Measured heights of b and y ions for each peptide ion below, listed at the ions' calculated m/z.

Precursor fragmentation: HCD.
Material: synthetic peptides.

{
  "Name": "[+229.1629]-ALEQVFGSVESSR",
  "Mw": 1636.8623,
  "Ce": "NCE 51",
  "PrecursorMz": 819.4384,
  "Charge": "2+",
  "mz": [175.119, 262.151, 301.207, 349.183, 414.291, 478.226, 543.334, 577.294, 664.326, 671.393, 721.348, 770.461, 868.416, 917.529],
  "ab": [0.46, 0.10, 1.00, 0.18, 0.43, 0.03, 0.53, 0.02, 0.01, 0.39, 0.02, 0.09, 0.01, 0.01],
  "ion": ["y1", "y2", "b1", "y3", "b2", "y4", "b3", "y5", "y6", "b4", "y7", "b5", "y8", "b6"]
}

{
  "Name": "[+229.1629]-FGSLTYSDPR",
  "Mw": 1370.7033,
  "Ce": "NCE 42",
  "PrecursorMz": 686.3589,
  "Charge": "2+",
  "mz": [175.119, 272.172, 377.239, 434.260, 521.292, 634.376, 735.424, 898.487, 985.519, 1100.546],
  "ab": [0.41, 1.00, 0.06, 0.05, 0.13, 0.06, 0.05, 0.01, 0.01, 0.04],
  "ion": ["y1", "y2", "b1", "b2", "b3", "b4", "b5", "b6", "b7", "b8"]
}

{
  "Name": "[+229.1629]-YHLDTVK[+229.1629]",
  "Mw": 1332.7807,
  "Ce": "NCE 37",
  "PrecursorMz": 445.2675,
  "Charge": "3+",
  "mz": [265.650, 322.192, 376.276, 379.705, 393.234, 430.229, 475.344, 530.292, 576.392, 643.377, 691.419, 758.403, 804.503],
  "ab": [0.34, 0.04, 0.87, 0.58, 0.59, 0.04, 0.35, 1.00, 0.37, 0.02, 0.33, 0.07, 0.03],
  "ion": ["b2^2+", "b3^2+", "y1", "b4^2+", "b1", "b5^2+", "y2", "b2", "y3", "b3", "y4", "b4", "y5"]
}

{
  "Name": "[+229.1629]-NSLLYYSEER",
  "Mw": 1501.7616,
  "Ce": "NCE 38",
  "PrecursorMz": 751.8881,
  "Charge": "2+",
  "mz": [175.119, 304.162, 344.213, 431.245, 433.204, 520.236, 544.329, 657.413, 683.299, 820.477, 846.363, 959.447, 983.540, 1070.572, 1072.531, 1159.563, 1199.615],
  "ab": [1.00, 0.74, 0.40, 0.60, 0.07, 0.11, 0.80, 0.97, 0.15, 0.53, 0.22, 0.16, 0.15, 0.06, 0.06, 0.13, 0.03],
  "ion": ["y1", "y2", "b1", "b2", "y3", "y4", "b3", "b4", "y5", "b5", "y6", "y7", "b6", "b7", "y8", "y9", "b8"]
}

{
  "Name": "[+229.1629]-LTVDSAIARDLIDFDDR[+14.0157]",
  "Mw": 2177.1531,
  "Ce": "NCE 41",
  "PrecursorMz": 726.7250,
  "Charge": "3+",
  "mz": [189.135, 304.162, 343.254, 419.188, 444.302, 543.370, 566.257, 578.848, 636.361, 658.397, 681.284, 692.904, 745.429, 749.446, 760.889, 794.368, 806.959, 816.466, 907.452, 918.460, 929.551, 938.007, 995.520, 1000.588, 1022.479],
  "ab": [0.66, 1.00, 0.16, 0.02, 0.13, 0.06, 0.25, 0.02, 0.10, 0.23, 0.07, 0.03, 0.13, 0.02, 0.11, 0.04, 0.15, 0.20, 0.06, 0.02, 0.04, 0.07, 0.02, 0.01, 0.05],
  "ion": ["y1", "y2", "b1", "y3", "b2", "b3", "y4", "b9^2+", "b10^2+", "b4", "y5", "b11^2+", "b5", "b12^2+", "y13^2+", "y6", "b13^2+", "b6", "y7", "y16^2+", "b7", "b15^2+", "b16^2+", "b8", "y8"]
}

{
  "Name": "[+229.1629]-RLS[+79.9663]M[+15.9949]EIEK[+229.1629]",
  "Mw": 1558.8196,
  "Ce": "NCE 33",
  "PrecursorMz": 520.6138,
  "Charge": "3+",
  "mz": [193.639, 250.181, 309.705, 333.681, 376.276, 386.271, 407.198, 471.720, 505.318, 528.262, 592.783, 618.402, 747.445, 894.480],
  "ab": [0.11, 0.05, 0.03, 0.22, 0.39, 0.02, 0.03, 0.49, 1.00, 0.25, 0.07, 0.44, 0.13, 0.06],
  "ion": ["b1^2+", "b2^2+", "y3^2+", "b3^2+", "y1", "b1", "b4^2+", "b5^2+", "y2", "b6^2+", "b7^2+", "y3", "y4", "y5"]
}

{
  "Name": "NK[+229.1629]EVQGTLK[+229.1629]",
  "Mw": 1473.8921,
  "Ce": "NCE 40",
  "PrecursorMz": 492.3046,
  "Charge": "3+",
  "mz": [236.658, 301.179, 376.276, 472.308, 489.360, 590.407, 601.351, 647.429, 700.419, 775.488, 828.478, 874.556],
  "ab": [0.10, 0.21, 0.93, 1.00, 0.39, 0.15, 0.99, 0.57, 0.13, 0.24, 0.03, 0.02],
  "ion": ["b2^2+", "b3^2+", "y1", "b2", "y2", "y3", "b3", "y4", "b4", "y5", "b5", "y6"]
}

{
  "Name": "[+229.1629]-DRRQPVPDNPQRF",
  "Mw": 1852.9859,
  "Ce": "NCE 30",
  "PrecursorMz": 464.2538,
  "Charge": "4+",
  "mz": [262.491, 274.153, 294.842, 322.187, 327.865, 329.203, 345.197, 360.215, 393.233, 398.558, 436.572, 441.759, 450.246, 468.923, 491.293, 503.939, 539.820, 547.299, 597.333, 654.354, 661.342, 776.369, 873.421],
  "ab": [0.02, 0.42, 0.02, 0.05, 0.25, 0.01, 0.07, 0.07, 0.02, 1.00, 0.47, 0.01, 0.15, 0.01, 0.15, 0.04, 0.01, 0.41, 0.26, 0.21, 0.12, 0.02, 0.04],
  "ion": ["b4^3+", "y4^2+", "b5^3+", "y2", "b6^3+", "b3^2+", "b1", "b7^3+", "b4^2+", "b8^3+", "b9^3+", "b5^2+", "y3", "b10^3+", "b6^2+", "y12^3+", "b7^2+", "y4", "b8^2+", "b9^2+", "y5", "y6", "y7"]
}

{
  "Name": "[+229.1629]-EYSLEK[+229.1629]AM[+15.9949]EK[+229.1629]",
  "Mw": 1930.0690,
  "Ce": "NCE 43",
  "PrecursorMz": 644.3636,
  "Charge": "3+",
  "mz": [359.213, 376.276, 505.318, 522.276, 604.850, 605.349, 609.308, 640.369, 722.392, 723.391, 851.435, 1555.808],
  "ab": [1.00, 0.80, 0.30, 0.40, 0.16, 0.13, 0.45, 0.16, 0.27, 0.19, 0.40, 0.11],
  "ion": ["b1", "y1", "y2", "b2", "b6^2+", "y6^2+", "b3", "b7^2+", "b4", "y4", "b5", "b9"]
}